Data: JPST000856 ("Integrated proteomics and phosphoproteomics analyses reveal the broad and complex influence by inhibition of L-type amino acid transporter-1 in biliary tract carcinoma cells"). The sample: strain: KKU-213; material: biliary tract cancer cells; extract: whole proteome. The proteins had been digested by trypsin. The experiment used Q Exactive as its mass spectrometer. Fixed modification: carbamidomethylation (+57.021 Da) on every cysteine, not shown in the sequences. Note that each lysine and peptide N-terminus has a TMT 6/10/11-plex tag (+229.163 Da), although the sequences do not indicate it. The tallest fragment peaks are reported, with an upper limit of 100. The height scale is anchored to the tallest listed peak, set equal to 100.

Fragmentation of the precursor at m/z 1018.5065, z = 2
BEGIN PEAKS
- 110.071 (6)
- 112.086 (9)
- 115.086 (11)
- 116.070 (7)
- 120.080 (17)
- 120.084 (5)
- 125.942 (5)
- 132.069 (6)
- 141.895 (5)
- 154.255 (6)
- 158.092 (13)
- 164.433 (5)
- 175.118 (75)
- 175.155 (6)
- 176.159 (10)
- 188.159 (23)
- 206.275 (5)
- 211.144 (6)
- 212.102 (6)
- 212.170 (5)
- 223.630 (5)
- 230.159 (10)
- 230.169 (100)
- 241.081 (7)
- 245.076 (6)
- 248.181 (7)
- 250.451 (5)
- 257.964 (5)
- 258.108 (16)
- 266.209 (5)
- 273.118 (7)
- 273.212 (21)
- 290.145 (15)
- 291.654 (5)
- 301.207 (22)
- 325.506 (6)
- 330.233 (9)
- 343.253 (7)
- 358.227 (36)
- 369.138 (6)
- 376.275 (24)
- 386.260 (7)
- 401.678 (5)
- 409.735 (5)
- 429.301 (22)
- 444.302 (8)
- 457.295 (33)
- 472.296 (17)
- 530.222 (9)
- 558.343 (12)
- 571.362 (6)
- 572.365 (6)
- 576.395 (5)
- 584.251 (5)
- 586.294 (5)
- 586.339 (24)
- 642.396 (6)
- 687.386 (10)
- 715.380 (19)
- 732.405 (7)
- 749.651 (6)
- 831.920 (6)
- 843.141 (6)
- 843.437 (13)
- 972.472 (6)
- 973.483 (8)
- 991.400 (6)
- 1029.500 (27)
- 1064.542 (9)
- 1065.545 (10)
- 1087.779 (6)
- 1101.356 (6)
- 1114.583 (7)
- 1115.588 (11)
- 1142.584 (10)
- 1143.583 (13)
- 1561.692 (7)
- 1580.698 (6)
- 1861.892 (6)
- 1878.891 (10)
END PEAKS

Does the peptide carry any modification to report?
The answer is no.

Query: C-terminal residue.
Arginine [R].

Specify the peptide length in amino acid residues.
Number of residues: 16.

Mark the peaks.
y1 +R 175.118
y2 +D 290.145
y9 1064.542
b1 +A 301.207
b2 +G 358.227
b3 +V 457.295
b4 +E 586.339
b5 +E 715.380
b6 +Q 843.437
b7 +E 972.472
b8 +G 1029.500
b9 +L 1142.584
b15 1861.892
y1-NH3 158.092
y2-NH3 273.118
y4-NH3 530.222
a1 273.212
a2 330.233
a3 429.301
a4 558.343
a5 687.386
a9 1114.583
internal-ED 245.076
internal-EQ 258.108
immonium R-NH3 112.086
immonium F 120.080
tag ion 230.169
y9 iso1 1065.545
b9 iso1 1143.583

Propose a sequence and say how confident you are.
AGVEEQEGLLSFQEDR (confidence 99%)

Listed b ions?
b1, b2, b3, b4, b5, b6, b7, b8, b9 and b15.

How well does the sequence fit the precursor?
Expected m/z 1018.5103; deviation -3.8 ppm.